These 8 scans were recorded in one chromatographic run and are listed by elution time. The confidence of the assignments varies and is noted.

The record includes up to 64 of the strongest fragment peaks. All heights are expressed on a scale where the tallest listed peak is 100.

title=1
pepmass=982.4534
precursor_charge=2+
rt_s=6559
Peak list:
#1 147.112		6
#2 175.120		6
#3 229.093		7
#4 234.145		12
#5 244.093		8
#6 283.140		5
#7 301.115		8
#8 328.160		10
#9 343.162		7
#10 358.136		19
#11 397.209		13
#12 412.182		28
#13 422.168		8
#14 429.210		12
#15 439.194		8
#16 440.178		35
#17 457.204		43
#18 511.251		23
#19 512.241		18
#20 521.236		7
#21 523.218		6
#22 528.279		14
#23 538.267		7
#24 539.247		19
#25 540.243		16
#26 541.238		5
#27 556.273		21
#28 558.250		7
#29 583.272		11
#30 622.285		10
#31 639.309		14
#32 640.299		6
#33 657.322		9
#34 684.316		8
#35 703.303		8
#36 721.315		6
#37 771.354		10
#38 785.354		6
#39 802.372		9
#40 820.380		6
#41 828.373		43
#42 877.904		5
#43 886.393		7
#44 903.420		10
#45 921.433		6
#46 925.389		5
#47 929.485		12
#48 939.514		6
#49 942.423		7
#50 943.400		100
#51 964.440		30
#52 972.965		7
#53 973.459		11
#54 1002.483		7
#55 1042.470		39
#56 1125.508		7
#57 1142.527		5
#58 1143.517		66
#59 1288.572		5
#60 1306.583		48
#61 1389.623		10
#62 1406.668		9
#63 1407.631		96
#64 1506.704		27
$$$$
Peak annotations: 147.11 y1, 229.09 internal-GGN, 234.15 y2, 244.09 internal-NE, 301.12 internal-GNE, 328.16 b4, 343.16 internal-NEV, 358.14 internal-GGNE, 397.21 y3, 429.21 a5, 439.19 b5-18, 440.18 b5-17, 457.20 b5, 512.24 y4, 528.28 a6, 538.27 b6-18, 539.25 b6-17, 556.27 b6, 583.27 y5, 639.31 b7-18, 640.30 b7-17, 657.32 b7, 684.32 y6, 771.35 y7, 802.37 b8-18, 820.38 b8, 828.37 y8, 903.42 b9-18, 921.43 b9, 925.39 y9-18, 943.40 y9, 1002.48 b10-18, 1042.47 y10, 1125.51 y11-18, 1143.52 y11, 1288.57 y12-18, 1306.58 y12, 1389.62 y13-18, 1407.63 y13, 1506.70 y14
Candidate: VGGNEVTYTVN[+0.9840]GSTADYSK as its M+1 isotope, 90%
Formula: C83H127N21O34
Cleavages seen: 15 of 18

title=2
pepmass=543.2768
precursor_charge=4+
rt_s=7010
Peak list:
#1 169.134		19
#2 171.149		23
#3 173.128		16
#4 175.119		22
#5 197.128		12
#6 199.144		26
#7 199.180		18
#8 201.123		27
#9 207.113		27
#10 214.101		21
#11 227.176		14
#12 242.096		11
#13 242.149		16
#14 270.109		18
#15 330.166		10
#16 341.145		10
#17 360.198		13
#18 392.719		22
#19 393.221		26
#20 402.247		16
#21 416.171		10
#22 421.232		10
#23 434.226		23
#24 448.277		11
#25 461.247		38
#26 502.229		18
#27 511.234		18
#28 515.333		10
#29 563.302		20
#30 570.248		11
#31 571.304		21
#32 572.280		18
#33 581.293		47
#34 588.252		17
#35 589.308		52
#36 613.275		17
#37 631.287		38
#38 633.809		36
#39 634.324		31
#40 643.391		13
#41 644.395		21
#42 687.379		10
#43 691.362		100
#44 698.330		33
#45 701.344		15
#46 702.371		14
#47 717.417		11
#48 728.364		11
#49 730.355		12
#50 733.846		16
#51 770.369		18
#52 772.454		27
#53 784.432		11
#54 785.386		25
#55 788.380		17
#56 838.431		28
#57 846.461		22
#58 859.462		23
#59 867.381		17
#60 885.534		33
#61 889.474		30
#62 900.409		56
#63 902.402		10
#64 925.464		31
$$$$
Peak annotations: 175.12 y1, 360.20 y3, 461.25 y4, 572.28 y5-17, 589.31 y5, 633.81 b11^2, 698.33 b12^2, 733.85 b13^2
Candidate: YELHHGVTITDEAIQTANR as its M+2 isotope, 90%
Formula: C93H146N28O32
Cleavages seen: 7 of 18

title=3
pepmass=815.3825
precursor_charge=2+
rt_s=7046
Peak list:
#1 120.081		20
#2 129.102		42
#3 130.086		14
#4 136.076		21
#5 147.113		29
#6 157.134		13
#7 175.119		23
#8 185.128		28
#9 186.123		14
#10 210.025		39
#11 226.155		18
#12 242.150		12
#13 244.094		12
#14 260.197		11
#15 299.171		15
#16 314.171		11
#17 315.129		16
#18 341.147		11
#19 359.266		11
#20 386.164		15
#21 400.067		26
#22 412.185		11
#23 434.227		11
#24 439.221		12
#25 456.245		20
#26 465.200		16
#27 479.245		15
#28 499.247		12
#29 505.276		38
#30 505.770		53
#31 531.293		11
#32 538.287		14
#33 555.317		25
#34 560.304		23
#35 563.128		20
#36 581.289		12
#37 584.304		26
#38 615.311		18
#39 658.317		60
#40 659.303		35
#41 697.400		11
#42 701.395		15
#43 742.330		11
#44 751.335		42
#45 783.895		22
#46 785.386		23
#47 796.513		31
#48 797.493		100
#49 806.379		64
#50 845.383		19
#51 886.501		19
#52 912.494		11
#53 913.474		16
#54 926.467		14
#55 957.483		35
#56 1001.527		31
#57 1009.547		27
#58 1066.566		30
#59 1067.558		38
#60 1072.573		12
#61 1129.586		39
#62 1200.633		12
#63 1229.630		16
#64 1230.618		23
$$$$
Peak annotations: 120.08 immonium F, 129.10 y1-18, 130.09 y1-17, 147.11 y1, 226.16 b2, 434.23 y4, 581.29 y5, 742.33 b14^2, 751.34 y14^2, 785.39 y7, 806.38 parent-18^2, 845.38 b8
Candidate: KPGTC[+57.0215]SVN[+0.9840]GFFGTEK, 75%

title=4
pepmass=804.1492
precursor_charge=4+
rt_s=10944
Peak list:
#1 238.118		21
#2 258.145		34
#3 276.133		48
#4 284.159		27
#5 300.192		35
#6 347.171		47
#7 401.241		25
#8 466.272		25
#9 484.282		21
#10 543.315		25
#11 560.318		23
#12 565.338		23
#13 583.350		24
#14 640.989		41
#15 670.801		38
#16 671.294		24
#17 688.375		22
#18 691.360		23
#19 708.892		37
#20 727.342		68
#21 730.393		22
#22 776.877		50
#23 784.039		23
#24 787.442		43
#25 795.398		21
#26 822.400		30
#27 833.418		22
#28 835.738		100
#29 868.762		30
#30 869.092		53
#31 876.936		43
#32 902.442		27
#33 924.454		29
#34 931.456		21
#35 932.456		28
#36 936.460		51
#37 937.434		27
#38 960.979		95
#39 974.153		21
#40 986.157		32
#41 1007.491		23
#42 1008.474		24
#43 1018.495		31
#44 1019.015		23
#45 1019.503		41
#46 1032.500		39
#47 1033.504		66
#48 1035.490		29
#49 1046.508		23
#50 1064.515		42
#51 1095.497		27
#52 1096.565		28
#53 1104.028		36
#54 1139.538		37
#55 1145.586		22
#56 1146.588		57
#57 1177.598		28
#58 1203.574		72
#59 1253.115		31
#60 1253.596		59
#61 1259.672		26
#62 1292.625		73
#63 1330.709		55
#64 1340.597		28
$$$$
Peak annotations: 258.15 b3, 300.19 internal-SLV, 640.99 y19^3, 670.80 y13^2, 691.36 y6, 727.34 y14^2, 776.88 y15^2, 822.40 y7, 833.42 y16^2, 876.94 y17^2, 960.98 y19^2, 1007.49 b10, 1018.50 y20^2, 1046.51 b11-18, 1064.52 b11, 1095.50 y10, 1177.60 b12, 1292.63 b13, 1340.60 y13
Candidate: SAVANAEHNLGLDPASLVISSASADMGPSM[+15.9949]KR as its M+1 isotope, 80% / SAVANAEHNLGLDPASLVISSASADM[+15.9949]GPSMKR as its M+1 isotope, 5%

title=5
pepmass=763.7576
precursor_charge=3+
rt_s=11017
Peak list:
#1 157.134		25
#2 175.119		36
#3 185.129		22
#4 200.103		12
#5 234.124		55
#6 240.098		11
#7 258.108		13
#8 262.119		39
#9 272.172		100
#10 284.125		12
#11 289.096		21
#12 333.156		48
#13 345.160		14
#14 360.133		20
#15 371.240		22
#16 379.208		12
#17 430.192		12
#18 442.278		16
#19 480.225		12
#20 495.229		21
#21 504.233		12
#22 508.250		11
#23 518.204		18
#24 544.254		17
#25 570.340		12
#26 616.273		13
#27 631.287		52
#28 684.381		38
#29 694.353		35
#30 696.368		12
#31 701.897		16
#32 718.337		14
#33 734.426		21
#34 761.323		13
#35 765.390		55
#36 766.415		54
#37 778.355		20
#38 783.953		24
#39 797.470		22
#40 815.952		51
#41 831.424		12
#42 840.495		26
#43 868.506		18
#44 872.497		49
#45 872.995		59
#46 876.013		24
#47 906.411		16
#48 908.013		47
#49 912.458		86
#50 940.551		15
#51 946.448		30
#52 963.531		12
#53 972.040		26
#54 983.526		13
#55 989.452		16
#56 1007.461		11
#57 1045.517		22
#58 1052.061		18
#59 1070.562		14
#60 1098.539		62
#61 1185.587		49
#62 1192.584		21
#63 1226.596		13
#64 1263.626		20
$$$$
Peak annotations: 157.13 a2, 175.12 y1, 185.13 b2, 345.16 b3, 360.13 internal-AC[+57.0215]Q, 371.24 internal-LTR, 544.25 b5, 701.90 y12^2, 766.42 y13^2, 783.95 y14-64^2, 815.95 y14^2, 840.50 y15-64^2, 872.50 y15^2, 873.00 y15^2 M+1, 876.01 y16-64^2, 908.01 y16^2, 963.53 y17-17^2, 972.04 y17^2, 1052.06 y18^2
Candidate: LAC[+57.0215]QALVETSVM[+15.9949]VLTRPQVR as its M+2 isotope, 80% / LAC[+57.0215]QALVETSVMVLTRP[+15.9949]QVR as its M+2 isotope, 10%

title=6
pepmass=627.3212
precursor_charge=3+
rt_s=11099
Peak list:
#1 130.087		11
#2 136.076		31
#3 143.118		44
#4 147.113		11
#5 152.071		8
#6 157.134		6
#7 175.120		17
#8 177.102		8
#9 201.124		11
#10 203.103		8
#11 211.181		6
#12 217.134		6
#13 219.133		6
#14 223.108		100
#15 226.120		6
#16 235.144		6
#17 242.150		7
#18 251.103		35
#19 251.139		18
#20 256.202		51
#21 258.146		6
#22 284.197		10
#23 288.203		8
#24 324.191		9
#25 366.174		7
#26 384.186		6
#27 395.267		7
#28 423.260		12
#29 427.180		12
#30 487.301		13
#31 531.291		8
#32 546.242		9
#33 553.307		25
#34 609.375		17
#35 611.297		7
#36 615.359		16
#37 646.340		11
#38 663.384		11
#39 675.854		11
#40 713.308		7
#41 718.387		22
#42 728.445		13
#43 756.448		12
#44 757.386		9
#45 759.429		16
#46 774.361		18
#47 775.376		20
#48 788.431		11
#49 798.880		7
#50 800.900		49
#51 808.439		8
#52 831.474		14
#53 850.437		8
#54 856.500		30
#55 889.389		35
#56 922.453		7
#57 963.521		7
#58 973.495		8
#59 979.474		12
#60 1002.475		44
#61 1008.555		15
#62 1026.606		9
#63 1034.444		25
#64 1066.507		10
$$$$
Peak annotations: 130.09 y1-17, 143.12 a1, 147.11 y1, 226.12 internal-PAG, 256.20 a2, 258.15 y2-17, 284.20 b2, 384.19 internal-PAGTG, 646.34 y5, 775.38 y6, 798.88 y15^2, 922.45 y7, 979.47 y8, 1066.51 y9
Candidate: [+57.0215]-LIPAGTGFSGFEEELQK, 35%

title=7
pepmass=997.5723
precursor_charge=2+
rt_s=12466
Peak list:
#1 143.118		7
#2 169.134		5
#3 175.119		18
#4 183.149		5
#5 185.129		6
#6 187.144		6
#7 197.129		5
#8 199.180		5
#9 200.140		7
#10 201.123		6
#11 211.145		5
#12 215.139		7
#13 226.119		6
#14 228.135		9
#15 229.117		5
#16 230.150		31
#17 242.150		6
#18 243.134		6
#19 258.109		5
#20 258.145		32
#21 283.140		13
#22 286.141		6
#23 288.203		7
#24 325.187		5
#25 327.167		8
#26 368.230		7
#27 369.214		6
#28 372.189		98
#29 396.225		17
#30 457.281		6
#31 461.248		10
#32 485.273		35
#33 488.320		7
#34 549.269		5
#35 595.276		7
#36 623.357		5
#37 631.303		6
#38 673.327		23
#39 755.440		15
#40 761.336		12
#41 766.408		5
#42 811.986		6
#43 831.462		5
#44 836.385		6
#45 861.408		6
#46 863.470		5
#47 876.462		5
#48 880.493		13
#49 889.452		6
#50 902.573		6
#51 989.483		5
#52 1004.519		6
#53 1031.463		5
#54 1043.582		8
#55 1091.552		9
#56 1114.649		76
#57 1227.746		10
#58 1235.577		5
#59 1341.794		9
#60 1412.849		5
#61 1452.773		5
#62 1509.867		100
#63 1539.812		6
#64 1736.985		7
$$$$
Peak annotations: 175.12 y1, 183.15 internal-LP-28, 187.14 internal-IT-28, 197.13 internal-IT-18, 200.14 internal-IN-28, 201.12 internal-TV, 211.15 internal-LP, 215.14 internal-IT, 228.14 internal-IN, 230.15 a2, 258.15 b2, 283.14 internal-PAN, 288.20 y2, 325.19 internal-NLP, 372.19 b3, 396.23 internal-NLPA, 457.28 a4, 485.27 b4, 488.32 y4, 755.44 y14^2, 811.99 y15^2, 863.47 b8-17, 880.49 b8, 902.57 y8, 1114.65 y10, 1227.75 y11, 1509.87 y14, 1736.99 y16
Candidate: [+57.0215]-SINLPANLPDTTVITVLR, 65%

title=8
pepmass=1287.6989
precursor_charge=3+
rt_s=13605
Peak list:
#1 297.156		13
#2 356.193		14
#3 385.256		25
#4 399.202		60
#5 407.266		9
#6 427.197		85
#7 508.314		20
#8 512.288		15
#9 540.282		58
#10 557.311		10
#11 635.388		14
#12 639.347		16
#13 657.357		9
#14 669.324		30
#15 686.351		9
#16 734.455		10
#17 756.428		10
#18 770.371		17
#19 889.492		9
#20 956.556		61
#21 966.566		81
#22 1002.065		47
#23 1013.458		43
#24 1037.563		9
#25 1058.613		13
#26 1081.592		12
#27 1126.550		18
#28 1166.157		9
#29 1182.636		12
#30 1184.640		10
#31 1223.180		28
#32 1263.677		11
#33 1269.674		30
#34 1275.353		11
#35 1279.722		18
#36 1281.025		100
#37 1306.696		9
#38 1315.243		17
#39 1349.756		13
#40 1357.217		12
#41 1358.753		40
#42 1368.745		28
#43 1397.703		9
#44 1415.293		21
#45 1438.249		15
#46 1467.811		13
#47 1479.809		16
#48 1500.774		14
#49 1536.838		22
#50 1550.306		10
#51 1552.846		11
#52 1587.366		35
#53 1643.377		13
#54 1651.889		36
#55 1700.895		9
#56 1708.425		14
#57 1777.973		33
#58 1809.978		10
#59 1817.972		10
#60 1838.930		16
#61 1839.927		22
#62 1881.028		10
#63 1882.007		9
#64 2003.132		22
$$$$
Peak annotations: 297.16 b3, 407.27 y3, 427.20 b4-17, 508.31 y4, 540.28 b5-17, 557.31 b5, 669.32 b6-17, 686.35 b6, 770.37 b7-17, 889.49 y17^2, 966.57 y8, 1002.07 y19^2, 1013.46 b9-17, 1058.61 y20^2, 1081.59 y9, 1126.55 b10-17, 1166.16 y22^2, 1182.64 y10, 1223.18 y23^2, 1269.67 y11, 1279.72 y24^2, 1281.03 parent-18^3, 1315.24 y25^2, 1349.76 y26-18^2, 1358.75 y26^2, 1368.75 y12, 1397.70 b13-17, 1415.29 y27^2, 1438.25 b28-18^2, 1467.81 y13, 1479.81 y28^2, 1536.84 y29^2, 1587.37 y30^2, 1643.38 y31-17^2, 1651.89 y31^2, 1708.43 y32^2, 1777.97 y17, 1838.93 b17-18, 1839.93 b17-17, 2003.13 y19
Candidate: QPAFLETNELSAINSQLPKPAAAVVSTDPTFITFLK as its M+2 isotope, 99%
Formula: C177H280N42O54
Cleavages seen: 23 of 35

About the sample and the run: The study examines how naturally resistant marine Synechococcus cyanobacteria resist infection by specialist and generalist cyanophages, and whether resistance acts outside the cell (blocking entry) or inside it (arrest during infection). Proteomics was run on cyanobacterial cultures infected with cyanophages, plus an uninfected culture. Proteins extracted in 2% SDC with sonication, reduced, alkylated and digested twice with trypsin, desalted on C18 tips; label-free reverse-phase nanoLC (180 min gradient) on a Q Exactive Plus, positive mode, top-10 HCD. Sample conditions: organism: Synechococcus; treatment: cyanophage infection. Protease used: trypsin. Precursors were fragmented using HCD.